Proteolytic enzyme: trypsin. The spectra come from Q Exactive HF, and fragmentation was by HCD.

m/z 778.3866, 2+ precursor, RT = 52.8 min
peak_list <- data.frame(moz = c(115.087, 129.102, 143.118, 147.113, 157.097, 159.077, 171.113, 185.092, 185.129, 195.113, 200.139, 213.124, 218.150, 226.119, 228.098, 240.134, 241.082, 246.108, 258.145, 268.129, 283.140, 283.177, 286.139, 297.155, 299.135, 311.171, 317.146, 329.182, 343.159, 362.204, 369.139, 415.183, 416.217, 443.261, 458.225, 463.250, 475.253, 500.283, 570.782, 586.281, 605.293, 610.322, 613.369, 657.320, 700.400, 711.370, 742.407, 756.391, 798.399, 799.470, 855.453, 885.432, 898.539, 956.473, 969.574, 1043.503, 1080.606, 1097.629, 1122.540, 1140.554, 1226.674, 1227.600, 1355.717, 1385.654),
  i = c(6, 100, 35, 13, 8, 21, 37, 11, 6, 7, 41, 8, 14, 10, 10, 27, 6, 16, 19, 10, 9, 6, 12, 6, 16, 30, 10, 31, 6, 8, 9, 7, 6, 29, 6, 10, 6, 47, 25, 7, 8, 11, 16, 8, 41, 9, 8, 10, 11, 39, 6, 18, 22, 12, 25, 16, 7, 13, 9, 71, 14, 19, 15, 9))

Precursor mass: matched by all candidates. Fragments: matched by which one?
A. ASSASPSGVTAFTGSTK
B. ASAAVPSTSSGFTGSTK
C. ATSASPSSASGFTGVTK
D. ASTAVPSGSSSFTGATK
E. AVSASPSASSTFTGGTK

Chosen: E (AVSASPSASSTFTGGTK).

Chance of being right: 99%
Fragment ions:
| m/z | ion |
|---|---|
| 147.113 | y1 |
| 362.204 | y4 |
| 463.250 | y5 |
| 610.322 | y6 |
| 711.370 | y7 |
| 798.399 | y8 |
| 885.432 | y9 |
| 956.473 | y10 |
| 1043.503 | y11 |
| 1140.554 | y12 |
| 570.782 | y12++ |
| 1385.654 | y15 |
| 171.113 | b2 |
| 258.145 | b3 |
| 329.182 | b4 |
| 416.217 | b5 |
| 129.102 | y1-H2O |
| 1122.540 | y12-H2O |
| 605.293 | y13-H2O++ |
| 240.134 | b3-H2O |
| 311.171 | b4-H2O |
| 143.118 | a2 |
| 228.098 | internal SAS-H2O |
| 246.108 | internal SAS |
| 317.146 | internal TGGT |
| 343.159 | internal SASP |
Likely interfering peptide: AKEEQAVVSLGPQAK [z=2] - b2 200.139, y2 218.150, y4 443.261, b4 458.225, y5 500.283, b5 586.281, y6 613.369, b6 657.320, y7 700.400, b7 756.391, y8 799.470, b8 855.453, y9 898.539, y10 969.574, y11 1097.629, y12 1226.674, y13 1355.717